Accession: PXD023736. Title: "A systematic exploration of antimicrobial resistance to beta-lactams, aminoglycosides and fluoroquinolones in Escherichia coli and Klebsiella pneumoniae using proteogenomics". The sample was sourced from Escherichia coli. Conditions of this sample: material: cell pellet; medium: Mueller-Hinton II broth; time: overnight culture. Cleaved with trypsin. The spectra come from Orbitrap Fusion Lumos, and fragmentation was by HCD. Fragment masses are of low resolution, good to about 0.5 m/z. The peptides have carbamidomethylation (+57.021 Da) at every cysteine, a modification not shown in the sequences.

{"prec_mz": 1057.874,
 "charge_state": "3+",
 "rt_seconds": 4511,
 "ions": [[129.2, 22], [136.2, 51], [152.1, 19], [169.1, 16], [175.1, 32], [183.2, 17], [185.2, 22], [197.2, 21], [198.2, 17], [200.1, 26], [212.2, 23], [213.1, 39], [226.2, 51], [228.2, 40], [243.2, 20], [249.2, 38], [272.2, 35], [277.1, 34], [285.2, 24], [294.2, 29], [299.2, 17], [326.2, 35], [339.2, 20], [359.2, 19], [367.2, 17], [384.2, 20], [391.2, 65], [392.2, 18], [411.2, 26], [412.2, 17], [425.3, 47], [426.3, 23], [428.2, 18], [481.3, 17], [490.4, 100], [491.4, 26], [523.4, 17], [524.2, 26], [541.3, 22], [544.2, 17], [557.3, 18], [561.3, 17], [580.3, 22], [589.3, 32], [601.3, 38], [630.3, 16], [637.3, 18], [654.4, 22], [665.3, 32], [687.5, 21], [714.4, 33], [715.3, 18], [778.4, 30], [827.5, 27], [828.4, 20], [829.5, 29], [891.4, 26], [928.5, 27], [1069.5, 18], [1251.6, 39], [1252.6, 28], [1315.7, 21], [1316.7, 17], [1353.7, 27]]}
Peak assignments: Imm-Y at 136.2, b2-NH3 at 169.1, y1 at 175.1, y3 2+ at 212.2, b3 at 299.2, b4-NH3 at 411.2, b4 at 428.2, b5-H2O at 523.4, b5-NH3 at 524.2, b5 at 541.3, b6-NH3 at 637.3, b6 at 654.4, y6 at 665.3, y7 at 778.4, y8 at 891.4, y12 at 1315.7, y12 13C at 1316.7
Suggested sequence: QGIELIQGYDASQLDPQPDLVIIGNAM(+15.99)TR - 90%
Modifications: oxidation on M27
Bond coverage: 10 of 28
Observed mass: 3170.600 Da